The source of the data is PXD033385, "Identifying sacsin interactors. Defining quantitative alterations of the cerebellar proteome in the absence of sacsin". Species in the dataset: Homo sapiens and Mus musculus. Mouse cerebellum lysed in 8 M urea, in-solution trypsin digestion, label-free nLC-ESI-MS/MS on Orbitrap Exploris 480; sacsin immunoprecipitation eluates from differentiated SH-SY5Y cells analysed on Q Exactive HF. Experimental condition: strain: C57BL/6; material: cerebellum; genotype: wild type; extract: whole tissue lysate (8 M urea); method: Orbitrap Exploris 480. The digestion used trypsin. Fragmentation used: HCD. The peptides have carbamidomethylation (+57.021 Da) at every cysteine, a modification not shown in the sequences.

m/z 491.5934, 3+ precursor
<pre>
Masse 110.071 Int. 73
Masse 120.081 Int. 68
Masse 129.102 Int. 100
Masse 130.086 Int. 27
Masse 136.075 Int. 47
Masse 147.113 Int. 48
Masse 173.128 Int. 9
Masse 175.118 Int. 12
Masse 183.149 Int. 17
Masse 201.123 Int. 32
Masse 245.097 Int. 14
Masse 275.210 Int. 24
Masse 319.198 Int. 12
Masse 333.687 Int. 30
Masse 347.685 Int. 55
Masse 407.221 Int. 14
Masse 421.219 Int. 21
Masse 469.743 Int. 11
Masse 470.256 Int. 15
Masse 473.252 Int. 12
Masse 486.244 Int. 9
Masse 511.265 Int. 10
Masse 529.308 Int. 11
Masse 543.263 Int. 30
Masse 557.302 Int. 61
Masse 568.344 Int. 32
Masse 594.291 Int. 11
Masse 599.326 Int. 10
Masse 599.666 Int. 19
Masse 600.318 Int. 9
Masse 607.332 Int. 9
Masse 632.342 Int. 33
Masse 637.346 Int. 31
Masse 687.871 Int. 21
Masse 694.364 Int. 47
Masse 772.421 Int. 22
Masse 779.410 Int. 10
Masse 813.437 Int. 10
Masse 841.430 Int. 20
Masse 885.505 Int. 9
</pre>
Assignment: SRALEHFPM[Oxidation]LQK
Est. probability: 0.99
Could also be: nothing close
Formula: C65H105N19O18S
Error: -1.5 ppm
Explained intensity: 64%
Backbone bonds with an ion: 6 of 11
Precursor neutral mass: 1471.758 Da
Residues the ladder does not order: S1-E5, L10-Q11
Fragment matches: y1-H2O (129.10), imm(H) (110.07), imm(F) (120.08), b5 (557.30), b6²⁺ (347.69), y1 (147.11), b6 (694.36), y5 (632.34), y5-CH4SO (568.34), b9²⁺ (543.26), y1-NH3 (130.09), b7²⁺ (421.22), b7 (841.43), internal-PM[Oxidation] (245.10), a5 (529.31), b8²⁺ (469.74), a7 (813.44), y6 (779.41)